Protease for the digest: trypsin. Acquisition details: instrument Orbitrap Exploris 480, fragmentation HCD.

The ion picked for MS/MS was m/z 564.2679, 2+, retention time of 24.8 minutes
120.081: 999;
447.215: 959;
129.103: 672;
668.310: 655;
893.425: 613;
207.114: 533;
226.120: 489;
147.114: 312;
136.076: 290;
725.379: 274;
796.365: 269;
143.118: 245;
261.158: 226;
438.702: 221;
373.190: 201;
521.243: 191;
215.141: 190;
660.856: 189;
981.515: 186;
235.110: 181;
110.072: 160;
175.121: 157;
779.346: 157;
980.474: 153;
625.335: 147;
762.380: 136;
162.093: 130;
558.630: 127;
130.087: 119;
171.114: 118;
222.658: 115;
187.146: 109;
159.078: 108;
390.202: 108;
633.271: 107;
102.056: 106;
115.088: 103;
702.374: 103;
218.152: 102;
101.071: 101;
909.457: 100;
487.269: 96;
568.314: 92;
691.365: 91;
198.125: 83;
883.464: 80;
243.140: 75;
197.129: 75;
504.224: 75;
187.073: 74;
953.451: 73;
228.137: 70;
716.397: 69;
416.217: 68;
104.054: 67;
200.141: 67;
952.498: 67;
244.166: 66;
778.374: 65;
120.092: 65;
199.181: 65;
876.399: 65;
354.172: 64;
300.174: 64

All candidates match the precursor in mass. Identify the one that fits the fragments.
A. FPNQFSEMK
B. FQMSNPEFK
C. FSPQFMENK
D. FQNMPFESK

FSPQFMENK, option C.

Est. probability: 0.99
Assignments: y1+ 147.11, y2+ 261.16, y3+ 390.20, y4+ 521.24, y5+ 668.31, y6+ 796.37, y7+ 893.43, y7++ 447.22, b2+ 235.11, y1-H2O+ 129.10, y1-NH3+ 130.09, y6-NH3+ 779.35, y7-NH3+ 876.40, y7-NH3++ 438.70, a2+ 207.11, int(PQ-CO) 198.13, int(PQ) 226.12, int(PQF) 373.19, int(PQFME) 633.27, Q immonium 101.07, E immonium 102.06, M immonium 104.05, F immonium 120.08